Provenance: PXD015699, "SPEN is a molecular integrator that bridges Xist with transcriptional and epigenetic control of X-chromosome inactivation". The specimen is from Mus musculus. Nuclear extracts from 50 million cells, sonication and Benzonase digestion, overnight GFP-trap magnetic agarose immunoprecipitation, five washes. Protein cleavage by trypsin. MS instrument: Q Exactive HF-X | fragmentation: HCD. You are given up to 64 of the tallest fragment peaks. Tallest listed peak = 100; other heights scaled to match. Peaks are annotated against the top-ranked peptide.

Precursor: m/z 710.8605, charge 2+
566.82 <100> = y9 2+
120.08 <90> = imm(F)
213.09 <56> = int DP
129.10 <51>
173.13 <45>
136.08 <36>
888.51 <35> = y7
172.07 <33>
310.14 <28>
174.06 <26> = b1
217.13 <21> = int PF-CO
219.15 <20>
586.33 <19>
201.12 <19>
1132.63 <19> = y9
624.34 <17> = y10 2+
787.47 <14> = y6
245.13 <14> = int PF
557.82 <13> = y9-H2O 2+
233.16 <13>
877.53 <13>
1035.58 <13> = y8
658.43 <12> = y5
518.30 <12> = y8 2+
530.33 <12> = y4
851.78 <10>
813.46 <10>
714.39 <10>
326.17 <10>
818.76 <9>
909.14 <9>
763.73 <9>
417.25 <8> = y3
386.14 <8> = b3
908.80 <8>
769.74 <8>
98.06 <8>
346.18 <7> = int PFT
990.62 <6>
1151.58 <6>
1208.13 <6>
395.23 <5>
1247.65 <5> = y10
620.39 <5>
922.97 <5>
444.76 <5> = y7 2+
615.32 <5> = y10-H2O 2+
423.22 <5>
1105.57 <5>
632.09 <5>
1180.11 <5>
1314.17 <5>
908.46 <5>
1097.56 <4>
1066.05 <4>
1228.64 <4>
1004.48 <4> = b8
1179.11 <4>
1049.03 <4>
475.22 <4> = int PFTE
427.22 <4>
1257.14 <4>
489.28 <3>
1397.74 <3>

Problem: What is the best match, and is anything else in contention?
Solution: [Acetyl]-MDPFTEKLLER
Est. probability: 99%
Other candidates: none